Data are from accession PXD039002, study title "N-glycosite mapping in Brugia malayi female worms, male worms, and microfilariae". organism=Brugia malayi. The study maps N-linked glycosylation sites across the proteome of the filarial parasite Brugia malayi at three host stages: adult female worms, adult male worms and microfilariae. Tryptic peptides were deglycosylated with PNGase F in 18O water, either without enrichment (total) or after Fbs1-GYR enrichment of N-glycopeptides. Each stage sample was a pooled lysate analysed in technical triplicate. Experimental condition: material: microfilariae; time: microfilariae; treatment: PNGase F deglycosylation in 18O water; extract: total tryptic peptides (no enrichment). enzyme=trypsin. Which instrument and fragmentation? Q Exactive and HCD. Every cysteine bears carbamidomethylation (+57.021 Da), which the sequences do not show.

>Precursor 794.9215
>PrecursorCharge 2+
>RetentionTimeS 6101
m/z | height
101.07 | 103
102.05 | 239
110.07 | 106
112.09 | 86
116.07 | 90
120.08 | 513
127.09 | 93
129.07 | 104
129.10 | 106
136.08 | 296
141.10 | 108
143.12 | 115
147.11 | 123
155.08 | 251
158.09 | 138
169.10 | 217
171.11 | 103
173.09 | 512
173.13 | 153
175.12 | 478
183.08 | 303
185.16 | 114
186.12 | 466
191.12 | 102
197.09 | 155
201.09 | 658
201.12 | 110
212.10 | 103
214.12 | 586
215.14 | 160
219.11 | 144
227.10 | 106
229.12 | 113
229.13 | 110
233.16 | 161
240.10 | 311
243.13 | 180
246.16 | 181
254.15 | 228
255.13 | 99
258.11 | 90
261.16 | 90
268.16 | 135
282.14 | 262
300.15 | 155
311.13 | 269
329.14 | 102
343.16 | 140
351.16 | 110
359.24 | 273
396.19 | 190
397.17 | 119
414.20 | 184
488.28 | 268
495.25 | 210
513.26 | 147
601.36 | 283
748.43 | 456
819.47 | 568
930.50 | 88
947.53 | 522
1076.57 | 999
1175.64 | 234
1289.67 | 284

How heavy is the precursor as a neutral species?
The value is 1587.828 Da, the product of (m/z − 1.00728) and 2.

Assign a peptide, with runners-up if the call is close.
EAVNVEQAFIEIAR
Probability correct: 99%

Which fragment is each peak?
175.12	y1
246.16	y2
359.24	y3
488.28	y4
601.36	y5
748.43	y6
819.47	y7
947.53	y8
1076.57	y9
1175.64	y10
1289.67	y11
201.09	b2
300.15	b3
414.20	b4
513.26	b5
158.09	y1-NH3
229.13	y2-NH3
930.50	y8-NH3
183.08	b2-H2O
282.14	b3-H2O
396.19	b4-H2O
397.17	b4-NH3
495.25	b5-H2O
102.05	a1
173.09	a2
143.12	internal-AV-CO
171.11	internal-AV
186.12	internal-VN-CO
191.12	internal-AF-CO
201.12	internal-VE-CO
214.12	internal-VN
215.14	internal-IE-CO
219.11	internal-AF
229.12	internal-VE
233.16	internal-FI-CO
240.10	internal-EQ-H2O
243.13	internal-IE
258.11	internal-EQ
261.16	internal-FI
311.13	internal-EQA-H2O
329.14	internal-EQA
343.16	internal-NVE
101.07	imm Q
112.09	imm R-NH3
120.08	imm F

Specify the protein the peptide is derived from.
BMA-RAB-7, isoform c (Bma-rab-7, A0A1P6BLP4), residues 163 to 176.

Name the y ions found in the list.
y1, y2, y3, y4, y5, y6, y7, y8, y9, y10 and y11.

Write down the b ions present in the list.
b2, b3, b4 and b5.

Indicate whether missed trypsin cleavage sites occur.
Missed cleavages: none.